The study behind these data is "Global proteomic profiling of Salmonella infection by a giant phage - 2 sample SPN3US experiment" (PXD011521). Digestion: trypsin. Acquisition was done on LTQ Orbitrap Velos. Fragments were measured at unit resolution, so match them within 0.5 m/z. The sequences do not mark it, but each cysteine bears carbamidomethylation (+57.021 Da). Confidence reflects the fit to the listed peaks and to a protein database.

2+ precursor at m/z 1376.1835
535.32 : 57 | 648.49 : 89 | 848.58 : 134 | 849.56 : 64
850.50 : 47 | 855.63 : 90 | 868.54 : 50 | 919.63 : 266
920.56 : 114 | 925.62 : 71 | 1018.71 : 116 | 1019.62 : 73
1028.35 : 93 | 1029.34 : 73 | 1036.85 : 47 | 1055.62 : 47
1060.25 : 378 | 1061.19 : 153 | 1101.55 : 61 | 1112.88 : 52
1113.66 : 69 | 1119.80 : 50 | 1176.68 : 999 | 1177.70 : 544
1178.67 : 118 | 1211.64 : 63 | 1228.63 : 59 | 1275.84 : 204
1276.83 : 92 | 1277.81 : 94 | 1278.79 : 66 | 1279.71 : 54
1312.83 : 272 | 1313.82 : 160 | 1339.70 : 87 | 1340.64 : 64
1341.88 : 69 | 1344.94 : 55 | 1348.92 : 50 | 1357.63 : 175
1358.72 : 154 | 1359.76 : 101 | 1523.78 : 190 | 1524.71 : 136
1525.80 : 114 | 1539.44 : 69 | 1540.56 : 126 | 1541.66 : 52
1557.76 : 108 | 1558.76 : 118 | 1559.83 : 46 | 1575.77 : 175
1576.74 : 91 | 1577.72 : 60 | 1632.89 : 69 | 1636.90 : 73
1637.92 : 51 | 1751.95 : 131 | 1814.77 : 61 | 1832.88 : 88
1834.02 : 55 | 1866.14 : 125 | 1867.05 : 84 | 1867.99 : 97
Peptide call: EASTDEPGVNDLFTVGTVASILQM(+15.99)LK (confident)
Modified residues: oxidation on M24 | Molecular formula: C119H195N29O43S | Calculated mass: 2750.3684 Da | Error: -5.8 ppm | Explained intensity: 63% | Bond coverage: 13 of 25 | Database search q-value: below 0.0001 | Observed mass: 2750.352 Da | Order not shown by the fragments: E1-E6, P7-V9, F13-T14, S20-I21, Q23-K26
Fragment annotation: {"535.32": "y4", "648.49": "y5", "848.58": "y7", "849.56": "y7 13C", "868.54": "b9-H2O", "919.63": "y8", "920.56": "y8 13C", "1018.71": "y9", "1019.62": "y9 13C", "1060.25": "y20++", "1119.80": "y10", "1176.68": "y11", "1177.70": "y11 13C", "1211.64": "b12-NH3", "1228.63": "b12", "1275.84": "y12", "1276.83": "y12 13C", "1357.63": "b13-H2O", "1358.72": "b13-H2O 13C", "1557.76": "b15-H2O", "1558.76": "b15-NH3", "1559.83": "b15-NH3 13C", "1575.77": "b15", "1576.74": "b15 13C", "1632.89": "b16", "1636.90": "y15", "1637.92": "y15 13C", "1751.95": "y16", "1832.88": "b18", "1834.02": "b18 13C", "1866.14": "y17", "1867.05": "y17 13C"}